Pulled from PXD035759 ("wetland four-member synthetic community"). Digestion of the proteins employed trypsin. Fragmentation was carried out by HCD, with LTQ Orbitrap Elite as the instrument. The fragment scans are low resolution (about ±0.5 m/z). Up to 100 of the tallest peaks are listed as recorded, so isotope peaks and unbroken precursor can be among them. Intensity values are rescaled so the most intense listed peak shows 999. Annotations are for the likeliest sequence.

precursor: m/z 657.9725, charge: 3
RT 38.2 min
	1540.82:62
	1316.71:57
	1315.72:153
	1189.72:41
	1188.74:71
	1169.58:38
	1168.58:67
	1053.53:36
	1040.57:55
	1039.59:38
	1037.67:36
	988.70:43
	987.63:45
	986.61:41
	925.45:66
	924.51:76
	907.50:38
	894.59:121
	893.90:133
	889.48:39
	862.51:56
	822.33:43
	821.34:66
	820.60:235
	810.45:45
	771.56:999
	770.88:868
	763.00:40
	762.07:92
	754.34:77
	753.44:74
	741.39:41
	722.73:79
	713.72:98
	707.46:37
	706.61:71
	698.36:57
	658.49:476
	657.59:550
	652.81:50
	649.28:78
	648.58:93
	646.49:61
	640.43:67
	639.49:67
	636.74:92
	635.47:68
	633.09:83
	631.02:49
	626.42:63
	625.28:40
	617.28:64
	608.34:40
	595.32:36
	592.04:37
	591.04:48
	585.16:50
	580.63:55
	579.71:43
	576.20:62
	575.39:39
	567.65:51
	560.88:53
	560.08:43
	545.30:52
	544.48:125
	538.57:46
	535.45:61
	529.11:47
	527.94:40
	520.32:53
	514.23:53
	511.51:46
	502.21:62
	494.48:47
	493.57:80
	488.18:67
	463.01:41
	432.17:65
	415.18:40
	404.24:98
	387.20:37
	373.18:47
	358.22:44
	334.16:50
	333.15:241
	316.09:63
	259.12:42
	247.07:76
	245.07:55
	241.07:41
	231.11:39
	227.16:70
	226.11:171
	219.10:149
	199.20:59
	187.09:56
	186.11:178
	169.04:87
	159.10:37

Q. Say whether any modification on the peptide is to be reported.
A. Yes. Present: oxidation on M3 and dioxidation on W10.

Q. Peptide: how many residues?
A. Number of residues: 16.

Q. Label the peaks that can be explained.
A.
m/z 770.88: y12^2
m/z 333.15: b3
m/z 820.60: y13^2
m/z 186.11: b2
m/z 1315.72: y10
m/z 893.90: y14^2
m/z 404.24: a4
m/z 713.72: y11-H2O^2 or y11-NH3^2
m/z 762.07: y12-H2O^2
m/z 169.04: b2-NH3
m/z 924.51: y7
m/z 635.47: y5
m/z 1168.58: y9
m/z 432.17: b4
m/z 316.09: b3-NH3
m/z 1540.82: y12
m/z 1316.71: y10 M+1
m/z 520.32: y8^2
m/z 415.18: b4-NH3
m/z 907.50: y7-NH3
m/z 1039.59: y8
m/z 1169.58: y9 M+1

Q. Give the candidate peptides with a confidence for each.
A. GQM(+15.99)VPQFEDW(+31.99)AFANRK
Probability: 0.90

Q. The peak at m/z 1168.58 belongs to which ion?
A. Assignment for m/z 1168.58: y9, i.e. the last 9 residues (EDWAFANRK), charge 1+.

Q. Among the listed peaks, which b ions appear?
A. b2, b3 and b4.

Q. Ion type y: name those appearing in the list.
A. y5, y7, y8, y9, y10, y12, y13 and y14.

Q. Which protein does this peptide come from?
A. peptidylprolyl isomerase (Ccel_3089, B8I055, Ruminiclostridium cellulolyticum), residues 272 to 287.